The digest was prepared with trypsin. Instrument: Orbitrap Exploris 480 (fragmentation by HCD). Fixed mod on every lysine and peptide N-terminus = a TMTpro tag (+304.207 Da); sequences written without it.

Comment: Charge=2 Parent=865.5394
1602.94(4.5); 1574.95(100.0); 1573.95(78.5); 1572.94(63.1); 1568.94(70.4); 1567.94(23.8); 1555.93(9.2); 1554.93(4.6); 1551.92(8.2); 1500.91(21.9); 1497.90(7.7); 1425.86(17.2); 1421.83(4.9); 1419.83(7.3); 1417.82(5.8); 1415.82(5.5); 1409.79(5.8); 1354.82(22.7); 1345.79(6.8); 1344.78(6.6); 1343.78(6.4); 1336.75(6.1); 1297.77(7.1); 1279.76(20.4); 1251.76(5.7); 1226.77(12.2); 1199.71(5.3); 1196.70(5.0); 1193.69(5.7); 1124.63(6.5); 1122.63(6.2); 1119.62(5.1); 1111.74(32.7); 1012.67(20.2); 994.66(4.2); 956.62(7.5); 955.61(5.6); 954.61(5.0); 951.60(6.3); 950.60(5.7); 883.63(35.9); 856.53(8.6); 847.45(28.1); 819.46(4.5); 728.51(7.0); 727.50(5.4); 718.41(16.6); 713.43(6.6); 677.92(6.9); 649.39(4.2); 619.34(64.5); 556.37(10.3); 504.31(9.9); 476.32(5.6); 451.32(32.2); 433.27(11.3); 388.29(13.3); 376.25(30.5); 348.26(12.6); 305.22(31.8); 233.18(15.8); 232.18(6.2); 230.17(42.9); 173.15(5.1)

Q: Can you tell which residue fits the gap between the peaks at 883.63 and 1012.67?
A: The observed gap, 129.04, agrees with the residue mass of glutamate (E), 129.04.

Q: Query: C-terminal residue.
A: Lysine (K)

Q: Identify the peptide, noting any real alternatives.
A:
#1 AGADVEKK (confidence 0.99)

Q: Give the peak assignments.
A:
  305.22 tag ion
  348.26 a1
  376.25 b1
  433.27 b2
  451.32 y1
  476.32 a3
  504.31 b3
  556.37 y4 2+
  619.34 b4
  677.92 y7 2+
  718.41 b5
  819.46 a6
  847.45 b6
  856.53 parent-H2O 2+
  883.63 y2
  994.66 y3-H2O
  1012.67 y3
  1111.74 y4
  1226.77 y5
  1251.76 a7
  1279.76 b7
  1354.82 y7

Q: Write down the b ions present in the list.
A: b1, b2, b3, b4, b5, b6 and b7.